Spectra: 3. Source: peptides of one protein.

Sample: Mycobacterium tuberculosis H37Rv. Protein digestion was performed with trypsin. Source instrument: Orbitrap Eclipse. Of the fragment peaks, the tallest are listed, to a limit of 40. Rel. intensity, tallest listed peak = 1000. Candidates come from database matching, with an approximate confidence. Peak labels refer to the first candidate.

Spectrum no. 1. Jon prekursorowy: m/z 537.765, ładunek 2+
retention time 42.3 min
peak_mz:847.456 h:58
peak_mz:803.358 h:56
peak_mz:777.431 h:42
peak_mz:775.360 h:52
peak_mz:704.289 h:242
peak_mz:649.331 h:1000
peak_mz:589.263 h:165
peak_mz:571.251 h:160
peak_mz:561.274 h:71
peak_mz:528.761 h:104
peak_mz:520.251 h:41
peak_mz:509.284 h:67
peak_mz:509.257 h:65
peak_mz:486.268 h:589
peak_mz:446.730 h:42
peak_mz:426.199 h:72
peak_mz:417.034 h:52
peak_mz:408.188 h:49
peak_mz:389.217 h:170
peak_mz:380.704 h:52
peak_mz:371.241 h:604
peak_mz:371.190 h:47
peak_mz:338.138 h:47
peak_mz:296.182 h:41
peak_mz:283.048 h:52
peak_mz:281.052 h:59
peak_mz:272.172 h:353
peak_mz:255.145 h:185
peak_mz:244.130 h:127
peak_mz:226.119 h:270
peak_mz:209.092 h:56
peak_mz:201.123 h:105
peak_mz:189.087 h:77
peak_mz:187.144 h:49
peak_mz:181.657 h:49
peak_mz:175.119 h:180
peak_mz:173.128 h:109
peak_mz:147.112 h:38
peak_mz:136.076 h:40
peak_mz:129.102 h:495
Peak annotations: 136.076 is imm(Y) | 175.119 is y1 | 244.130 is DK internal | 255.145 is y2-NH3 | 272.172 is y2 | 371.241 is y3 | 380.704 is y6-NH3++ | 389.217 is y6++ | 408.188 is b4-H2O | 426.199 is b4 | 446.730 is y7++ | 486.268 is y4 | 528.761 is precursor-H2O++ | 571.251 is b5-H2O | 589.263 is b5 | 649.331 is y5 | 704.289 is b6 | 775.360 is a7 | 777.431 is y6 | 803.358 is b7
Best match: [Gln->pyro-Glu]-QADKYDVPR [99%]

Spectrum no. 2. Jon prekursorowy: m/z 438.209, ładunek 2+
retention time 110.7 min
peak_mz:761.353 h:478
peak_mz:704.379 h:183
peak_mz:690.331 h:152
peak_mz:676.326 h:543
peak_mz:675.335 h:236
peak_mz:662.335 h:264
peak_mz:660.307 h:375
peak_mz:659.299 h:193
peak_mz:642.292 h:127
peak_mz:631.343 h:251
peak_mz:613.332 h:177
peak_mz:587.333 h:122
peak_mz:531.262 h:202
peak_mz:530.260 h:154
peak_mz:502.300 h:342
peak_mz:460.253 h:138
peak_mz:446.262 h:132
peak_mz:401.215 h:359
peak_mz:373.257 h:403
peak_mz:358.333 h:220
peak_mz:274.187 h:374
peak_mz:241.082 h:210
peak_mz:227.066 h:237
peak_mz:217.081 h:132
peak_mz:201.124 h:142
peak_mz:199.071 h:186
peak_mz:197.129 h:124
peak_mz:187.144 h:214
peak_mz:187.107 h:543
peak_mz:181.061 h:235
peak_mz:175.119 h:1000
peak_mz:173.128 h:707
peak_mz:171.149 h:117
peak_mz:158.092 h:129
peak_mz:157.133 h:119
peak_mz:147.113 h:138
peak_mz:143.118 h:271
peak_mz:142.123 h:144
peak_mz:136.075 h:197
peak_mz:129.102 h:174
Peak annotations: 158.092 is y1-NH3 | 175.119 is y1 | 217.081 is a2 | 227.066 is b2-H2O | 274.187 is y2 | 373.257 is y3 | 502.300 is y4 | 613.332 is y5-H2O | 631.343 is y5
Best match: EDEEVVR [99%]

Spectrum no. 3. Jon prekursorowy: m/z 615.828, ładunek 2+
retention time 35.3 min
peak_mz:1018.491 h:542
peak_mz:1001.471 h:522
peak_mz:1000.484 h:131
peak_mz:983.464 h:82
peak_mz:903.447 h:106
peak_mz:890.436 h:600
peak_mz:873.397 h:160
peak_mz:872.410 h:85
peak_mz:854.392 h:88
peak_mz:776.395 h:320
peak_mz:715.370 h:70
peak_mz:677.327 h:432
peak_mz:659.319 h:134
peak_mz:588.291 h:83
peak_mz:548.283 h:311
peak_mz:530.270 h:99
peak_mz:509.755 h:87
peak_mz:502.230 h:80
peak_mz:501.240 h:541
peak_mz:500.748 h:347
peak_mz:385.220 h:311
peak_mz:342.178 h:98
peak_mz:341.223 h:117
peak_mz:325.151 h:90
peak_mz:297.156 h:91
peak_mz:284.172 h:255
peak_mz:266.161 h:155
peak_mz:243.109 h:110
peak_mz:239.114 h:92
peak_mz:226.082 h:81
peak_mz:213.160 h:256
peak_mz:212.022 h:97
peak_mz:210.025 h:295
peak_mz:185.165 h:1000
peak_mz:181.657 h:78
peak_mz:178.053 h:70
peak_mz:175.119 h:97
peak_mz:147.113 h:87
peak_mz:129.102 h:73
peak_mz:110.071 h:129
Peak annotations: 110.071 is imm(H) | 129.102 is y1-H2O | 147.113 is y1 | 185.165 is a2 | 213.160 is b2 | 239.114 is TH internal | 243.109 is QN internal | 266.161 is y2-H2O | 284.172 is y2 | 341.223 is b3 | 342.178 is VQN internal | 385.220 is y3 | 500.748 is y8-H2O++ | 501.240 is y8-NH3++ | 509.755 is y8++ | 530.270 is y4-H2O | 548.283 is y4 | 659.319 is y5-H2O | 677.327 is y5 | 776.395 is y6 | 890.436 is y7 | 1000.484 is y8-H2O | 1001.471 is y8-NH3 | 1018.491 is y8
Best match: LVQNVEYTHK [99%]

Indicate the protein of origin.
Elongation factor G (fusA, P9WNM7).

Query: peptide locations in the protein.
QADKYDVPR (125-133), EDEEVVR (300-306), LVQNVEYTHK (494-503).

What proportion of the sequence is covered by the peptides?
That is 26 of 701 residues, so 4%.